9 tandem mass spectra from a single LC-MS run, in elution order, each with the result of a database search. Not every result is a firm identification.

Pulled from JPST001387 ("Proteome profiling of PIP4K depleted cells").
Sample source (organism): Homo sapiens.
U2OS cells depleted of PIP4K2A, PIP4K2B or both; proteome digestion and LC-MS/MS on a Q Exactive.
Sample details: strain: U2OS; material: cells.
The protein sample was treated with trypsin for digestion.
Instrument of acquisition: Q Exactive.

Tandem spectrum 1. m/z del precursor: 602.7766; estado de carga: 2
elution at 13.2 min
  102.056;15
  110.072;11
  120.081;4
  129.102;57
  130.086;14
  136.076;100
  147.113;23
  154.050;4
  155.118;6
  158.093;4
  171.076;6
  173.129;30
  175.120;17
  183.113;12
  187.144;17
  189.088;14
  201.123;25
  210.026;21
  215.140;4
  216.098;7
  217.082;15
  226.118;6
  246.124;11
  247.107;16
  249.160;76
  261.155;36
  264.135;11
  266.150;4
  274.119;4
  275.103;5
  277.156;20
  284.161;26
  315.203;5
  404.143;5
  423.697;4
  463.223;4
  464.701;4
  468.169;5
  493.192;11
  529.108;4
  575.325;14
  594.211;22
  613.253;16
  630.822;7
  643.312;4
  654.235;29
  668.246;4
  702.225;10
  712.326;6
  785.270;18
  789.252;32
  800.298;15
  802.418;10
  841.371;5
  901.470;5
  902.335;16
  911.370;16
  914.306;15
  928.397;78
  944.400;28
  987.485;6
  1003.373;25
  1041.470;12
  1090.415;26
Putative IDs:
#1 YLSEVASGDNK, carrying a sodium ion in place of a proton (+21.982 Da) at an undetermined site (90%)
Source protein: 14-3-3 protein beta/alpha (YWHAB, P31946)
Fragment assignments:
102.056: imm(E)
129.102: y1-H2O+
130.086: y1-NH3+
136.076: imm(Y)
147.113: y1+
173.129: internal-LS-CO
183.113: internal-LS-H2O
189.088: internal-SE-CO
201.123: internal-LS
216.098: internal-ASG
217.082: internal-SE
249.160: a2+
261.155: y2+
277.156: b2+
464.701: y9++
613.253: y6+
712.326: y7+
841.371: y8+
911.370: y9-NH3+
928.397: y9+
944.400: b9+
1041.470: y10+

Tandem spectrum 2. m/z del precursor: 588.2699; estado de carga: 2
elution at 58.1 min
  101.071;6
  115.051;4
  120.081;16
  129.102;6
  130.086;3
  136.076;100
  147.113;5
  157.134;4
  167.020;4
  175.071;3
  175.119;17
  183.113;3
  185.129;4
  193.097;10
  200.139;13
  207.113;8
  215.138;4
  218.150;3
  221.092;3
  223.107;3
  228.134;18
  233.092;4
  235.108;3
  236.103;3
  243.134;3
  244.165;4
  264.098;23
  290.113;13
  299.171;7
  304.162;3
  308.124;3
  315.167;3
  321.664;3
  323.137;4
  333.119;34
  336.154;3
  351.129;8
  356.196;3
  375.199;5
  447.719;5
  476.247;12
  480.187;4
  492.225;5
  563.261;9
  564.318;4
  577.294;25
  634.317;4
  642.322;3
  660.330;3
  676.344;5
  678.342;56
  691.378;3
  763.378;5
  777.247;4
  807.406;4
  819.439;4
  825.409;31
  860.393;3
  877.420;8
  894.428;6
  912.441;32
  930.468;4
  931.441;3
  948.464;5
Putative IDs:
#1 (+43.01)-GYSFTTTAER (80%)
#2 other (20%)
Fragment assignments:
120.081: imm(F)
136.076: imm(Y)
175.119: y1+
207.113: internal-SF-CO
235.108: internal-SF
236.103: a2+
264.098: b2+
304.162: y2+
323.137: a3+
333.119: b3-H2O+
336.154: internal-SFT
351.129: b3+
375.199: y3+
447.719: y8-H2O++
476.247: y4+
480.187: b4-H2O+
577.294: y5+
660.330: y6-H2O+
678.342: y6+
807.406: y7-H2O+
825.409: y7+
894.428: y8-H2O+
912.441: y8+

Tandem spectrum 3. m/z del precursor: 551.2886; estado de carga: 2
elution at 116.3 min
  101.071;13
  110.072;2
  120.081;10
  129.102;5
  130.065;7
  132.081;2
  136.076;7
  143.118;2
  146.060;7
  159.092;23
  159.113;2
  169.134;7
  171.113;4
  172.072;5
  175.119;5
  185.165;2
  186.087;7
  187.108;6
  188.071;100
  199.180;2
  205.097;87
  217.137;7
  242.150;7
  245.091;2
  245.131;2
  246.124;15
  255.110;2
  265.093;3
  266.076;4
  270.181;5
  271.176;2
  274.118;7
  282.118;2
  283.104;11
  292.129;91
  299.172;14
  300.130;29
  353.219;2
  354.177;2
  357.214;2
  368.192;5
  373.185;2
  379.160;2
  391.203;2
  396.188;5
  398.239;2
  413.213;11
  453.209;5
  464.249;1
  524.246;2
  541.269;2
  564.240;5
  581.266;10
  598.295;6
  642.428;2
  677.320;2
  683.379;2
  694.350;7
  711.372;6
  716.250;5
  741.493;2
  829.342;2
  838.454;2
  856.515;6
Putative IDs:
#1 QAVGIQNVSW (55%)
#2 other (45%)
Fragment assignments:
101.071: a1+
143.118: internal-AV-CO
159.092: imm(W)
159.113: internal-VS-CO
171.113: internal-AV
187.108: internal-VS
205.097: y1+
242.150: internal-IQ
270.181: internal-VGI
271.176: a3+
274.118: y2-H2O+
292.129: y2+
299.172: b3+
373.185: y3-H2O+
398.239: internal-VGIQ
413.213: internal-GIQN
683.379: a7+
694.350: b7-NH3+
711.372: b7+

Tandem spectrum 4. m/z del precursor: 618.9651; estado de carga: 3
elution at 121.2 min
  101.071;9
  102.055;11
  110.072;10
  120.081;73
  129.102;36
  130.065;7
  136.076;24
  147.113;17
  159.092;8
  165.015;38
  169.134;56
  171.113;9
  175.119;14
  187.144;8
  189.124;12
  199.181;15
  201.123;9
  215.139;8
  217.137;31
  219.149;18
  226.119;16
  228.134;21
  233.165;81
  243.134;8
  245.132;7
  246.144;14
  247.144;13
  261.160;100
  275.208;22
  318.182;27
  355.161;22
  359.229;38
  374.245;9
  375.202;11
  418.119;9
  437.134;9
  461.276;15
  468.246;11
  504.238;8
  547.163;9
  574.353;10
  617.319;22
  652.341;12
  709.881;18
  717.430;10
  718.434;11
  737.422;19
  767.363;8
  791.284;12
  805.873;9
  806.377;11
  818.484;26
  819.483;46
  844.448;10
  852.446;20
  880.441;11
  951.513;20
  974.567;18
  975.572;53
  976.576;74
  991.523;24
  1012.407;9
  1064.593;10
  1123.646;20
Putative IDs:
#1 TTGC(+57.02)NQEITSFEINLK (35%)
#2 other (65%)
Fragment assignments:
101.071: imm(Q)
102.055: imm(E)
120.081: imm(F)
129.102: y1-H2O+
147.113: y1+
374.245: y3+
652.341: y11-H2O++
791.284: b7+
951.513: y8+
1064.593: y9+

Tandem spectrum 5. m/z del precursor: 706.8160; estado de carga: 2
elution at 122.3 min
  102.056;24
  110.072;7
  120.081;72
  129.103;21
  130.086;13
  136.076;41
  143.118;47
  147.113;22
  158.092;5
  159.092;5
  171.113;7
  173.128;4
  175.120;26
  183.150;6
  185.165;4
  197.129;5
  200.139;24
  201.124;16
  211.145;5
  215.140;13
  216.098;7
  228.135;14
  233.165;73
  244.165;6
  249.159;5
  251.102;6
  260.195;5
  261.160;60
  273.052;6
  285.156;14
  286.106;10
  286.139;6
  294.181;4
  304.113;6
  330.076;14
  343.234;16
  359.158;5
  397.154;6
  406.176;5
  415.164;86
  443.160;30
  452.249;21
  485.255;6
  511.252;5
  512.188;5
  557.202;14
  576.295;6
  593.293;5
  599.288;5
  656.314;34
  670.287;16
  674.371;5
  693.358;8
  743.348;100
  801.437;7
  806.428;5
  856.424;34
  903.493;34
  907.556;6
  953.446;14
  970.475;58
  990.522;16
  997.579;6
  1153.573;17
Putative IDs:
#1 C(+39.99)EGINISGNFYR (75%)
#2 other (25%)
Fragment assignments:
102.056: imm(E)
120.081: imm(F)
136.076: imm(Y)
143.118: internal-GI-CO
158.092: y1-NH3+
171.113: internal-GI
173.128: internal-IS-CO
175.120: y1+
200.139: internal-IN-CO
201.124: internal-IS
228.135: internal-IN
273.052: b2+
285.156: internal-GIN
330.076: b3+
415.164: a4+
443.160: b4+
485.255: y3+
557.202: b5+
599.288: y4+
656.314: y5+
670.287: b6+
743.348: y6+
856.424: y7+
953.446: y8-NH3+
970.475: y8+

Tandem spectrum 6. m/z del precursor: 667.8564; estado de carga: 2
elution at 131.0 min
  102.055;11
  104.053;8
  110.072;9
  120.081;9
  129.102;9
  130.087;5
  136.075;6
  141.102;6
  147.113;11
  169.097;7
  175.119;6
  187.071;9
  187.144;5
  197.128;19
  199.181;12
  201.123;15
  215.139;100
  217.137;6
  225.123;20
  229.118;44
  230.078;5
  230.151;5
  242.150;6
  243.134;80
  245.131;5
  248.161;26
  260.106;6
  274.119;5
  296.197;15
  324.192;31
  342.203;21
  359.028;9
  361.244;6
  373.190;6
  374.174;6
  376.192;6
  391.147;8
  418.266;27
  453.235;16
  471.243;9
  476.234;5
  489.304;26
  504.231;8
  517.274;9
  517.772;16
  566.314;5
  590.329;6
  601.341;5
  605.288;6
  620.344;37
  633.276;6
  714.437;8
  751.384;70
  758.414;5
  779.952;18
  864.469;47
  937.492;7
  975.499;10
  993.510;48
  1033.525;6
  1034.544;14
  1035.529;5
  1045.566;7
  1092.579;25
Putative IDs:
#1 EIVELM(+15.99)RDVSK (90%)
Mods: oxidation on M6; Backbone bonds with an ion: 5 of 10; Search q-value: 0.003; Source protein: Caspase-3 (CASP3, P42574)
Fragment assignments:
102.055: a1+
104.053: imm(M)
129.102: y1-H2O+
130.087: y1-NH3+
147.113: y1+
201.123: internal-VE-CO
215.139: a2+
225.123: b2-H2O+
229.118: internal-VE
243.134: b2+
324.192: b3-H2O+
342.203: b3+
376.192: y6++
453.235: b4-H2O+
471.243: b4+
566.314: b5-H2O+
751.384: y6+
864.469: y7+
975.499: y8-H2O+
993.510: y8+
1092.579: y9+

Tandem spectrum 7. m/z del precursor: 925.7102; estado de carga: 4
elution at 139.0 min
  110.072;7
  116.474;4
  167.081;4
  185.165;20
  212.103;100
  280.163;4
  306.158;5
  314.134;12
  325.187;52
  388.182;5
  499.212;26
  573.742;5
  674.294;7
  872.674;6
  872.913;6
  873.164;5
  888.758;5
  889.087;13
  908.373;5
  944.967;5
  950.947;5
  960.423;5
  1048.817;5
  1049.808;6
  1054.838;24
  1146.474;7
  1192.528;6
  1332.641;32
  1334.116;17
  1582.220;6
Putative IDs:
#1 VIPNLPSEGQPALVEVHSMEALLQHTSEQEEMR picked at isotope +1 (60%)
#2 other (40%)
Fragment assignments:
110.072: imm(H)
185.165: a2+
306.158: y2+
314.134: internal-PSE
325.187: internal-IPN
499.212: internal-PSEGQ
573.742: y9++
674.294: y5-H2O+
888.758: y23+++
889.087: y23+++ M+1
908.373: y7+
1054.838: y28+++
1146.474: y9+
1332.641: y23++

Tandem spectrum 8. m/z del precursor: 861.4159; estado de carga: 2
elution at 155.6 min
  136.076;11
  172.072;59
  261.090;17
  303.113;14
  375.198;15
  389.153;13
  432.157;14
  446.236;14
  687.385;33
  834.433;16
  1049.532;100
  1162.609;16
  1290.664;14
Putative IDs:
#1 (+43.01)-QMEQISQFLQAAER (90%)
Mods: carbamylation on the N-terminus; Backbone bonds with an ion: 9 of 13; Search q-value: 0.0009; Source protein: Transgelin-2 (TAGLN2, P37802)
Fragment assignments:
172.072: b1+
261.090: internal-ME
303.113: b2+
375.198: y3+
432.157: b3+
446.236: y4+
687.385: y6+
834.433: y7+
1049.532: y9+
1162.609: y10+
1290.664: y11+

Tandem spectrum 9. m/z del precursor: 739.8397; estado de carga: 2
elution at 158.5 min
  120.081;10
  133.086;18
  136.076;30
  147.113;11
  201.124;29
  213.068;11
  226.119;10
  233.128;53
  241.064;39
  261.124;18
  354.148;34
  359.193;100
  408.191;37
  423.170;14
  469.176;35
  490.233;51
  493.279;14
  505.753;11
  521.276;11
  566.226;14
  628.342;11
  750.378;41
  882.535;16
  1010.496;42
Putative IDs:
#1 C(+39.99)PLDPYFIMPDK (75%)
#2 other (25%)
Fragment assignments:
120.081: imm(F)
136.076: imm(Y)
147.113: y1+
213.068: a2+
233.128: internal-PY-CO
241.064: b2+
261.124: internal-PY
354.148: b3+
359.193: y3+
408.191: internal-PYF
469.176: b4+
490.233: y4+
505.753: y8++
521.276: internal-PYFI
566.226: b5+
750.378: y6+
1010.496: y8+